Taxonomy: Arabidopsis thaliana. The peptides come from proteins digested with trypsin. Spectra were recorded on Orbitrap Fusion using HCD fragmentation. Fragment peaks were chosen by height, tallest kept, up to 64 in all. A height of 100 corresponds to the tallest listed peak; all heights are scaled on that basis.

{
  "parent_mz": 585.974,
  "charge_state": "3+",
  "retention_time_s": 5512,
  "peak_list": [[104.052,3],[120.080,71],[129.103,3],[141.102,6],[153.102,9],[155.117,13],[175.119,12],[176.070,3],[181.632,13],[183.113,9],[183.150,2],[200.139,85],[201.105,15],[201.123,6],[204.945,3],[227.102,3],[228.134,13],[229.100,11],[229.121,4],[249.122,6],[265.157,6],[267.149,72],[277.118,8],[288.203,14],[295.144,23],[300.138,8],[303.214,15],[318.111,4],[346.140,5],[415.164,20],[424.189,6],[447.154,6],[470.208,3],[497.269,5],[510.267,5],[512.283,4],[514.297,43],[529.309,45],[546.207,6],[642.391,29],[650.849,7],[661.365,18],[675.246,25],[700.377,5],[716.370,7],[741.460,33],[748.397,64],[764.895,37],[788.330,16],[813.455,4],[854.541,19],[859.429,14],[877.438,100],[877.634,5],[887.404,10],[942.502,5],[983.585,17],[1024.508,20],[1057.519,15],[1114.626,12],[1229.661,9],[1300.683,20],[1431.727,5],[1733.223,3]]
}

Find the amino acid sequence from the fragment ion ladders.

The 3+ precursor ion, m/z 585.974, has neutral mass 1754.900 Da.

Starting from water plus a proton (19.018), the y series reads from the C-terminus:
y1 175.119: +156.101 = R
y2 303.214: +128.095 = K
y4 529.309: +226.095 = tentatively E + P, order unknown
y5 642.391: +113.082 = L/I
y6 741.460: +99.069 = V
y7 854.541: +113.081 = L/I
y8 983.585: +129.044 = E
y9 1114.626: +131.041 = M
y10 1229.661: +115.035 = D
y11 1300.683: +71.022 = A
y12 1431.727: +131.044 = M
How far from the last y ion to MH+? 324.18 = an unassigned stretch

So far the sequence reads {324.18}MADMELVL{226.095}KR, with masses in place of the unread parts. Mass does not tell L from I, so L stands for either.

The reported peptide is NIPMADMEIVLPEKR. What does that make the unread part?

NIP accounts for the 324.18 gap (calc. 324.180).
PE accounts for the 226.095 gap (calc. 226.095).
Calculated mass 1754.906 Da; observed 1754.900 Da.

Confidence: high
Peak annotations: y1 (175.119); y2 (303.214); y4 (529.309); y4++ (265.157); y5 (642.391); y6 (741.460); y7 (854.541); y8 (983.585); y9 (1114.626); y10 (1229.661); y11 (1300.683); y11++ (650.849); y12 (1431.727); y12++ (716.370); y13++ (764.895); y13+++ (510.267); b2 (228.134); y4-NH3 (512.283); a2 (200.139); internal PMA (300.138); internal MAD (318.111); internal PMAD (415.164); internal ADME (447.154); internal PMADM (546.207); internal PMADME (675.246); immonium M (104.052)
Apparently also in the isolation window: FFESFPELR (2+), giving y2 (288.203); b2 (295.144); b3 (424.189); y4 (514.297); y5 (661.365); y6 (748.397); y7 (877.438); y8 (1024.508)